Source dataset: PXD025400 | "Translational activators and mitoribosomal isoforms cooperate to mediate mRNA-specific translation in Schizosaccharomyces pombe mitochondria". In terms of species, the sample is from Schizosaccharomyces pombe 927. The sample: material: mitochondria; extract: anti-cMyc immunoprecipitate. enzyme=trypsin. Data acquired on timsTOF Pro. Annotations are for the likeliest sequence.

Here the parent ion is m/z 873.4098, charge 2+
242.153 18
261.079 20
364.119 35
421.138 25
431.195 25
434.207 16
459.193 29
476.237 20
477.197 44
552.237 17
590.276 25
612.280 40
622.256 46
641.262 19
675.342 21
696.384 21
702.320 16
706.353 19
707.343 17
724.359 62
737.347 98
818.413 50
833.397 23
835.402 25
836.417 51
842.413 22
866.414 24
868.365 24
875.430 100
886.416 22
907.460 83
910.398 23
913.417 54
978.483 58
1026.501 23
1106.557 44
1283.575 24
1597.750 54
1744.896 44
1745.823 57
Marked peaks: 476.24 y_4 | 590.28 y_5 | 737.35 y_6 | 836.42 y_7 | 907.46 y_8 | 978.48 y_9 | 1106.56 y_10 | 364.12 b_3 | 477.20 b_4 | 910.40 b_8 | 818.41 y_7-H2O | 459.19 b_4-H2O | 622.26 b_5-H2O | 434.21 int. YQAA
Top hit: ESM(+15.99)IYQAAVFNDDVK - 0.99
Mods: oxidation on M3; Elemental formula: C76H116N18O27S; Calculated mass: 1744.7978 Da; Explained intensity: 43%; Bond coverage: 9 of 14; Organism: Schizosaccharomyces pombe; Observed mass: 1744.805 Da; Residues whose order the peaks leave open: E1-M3, D12-K15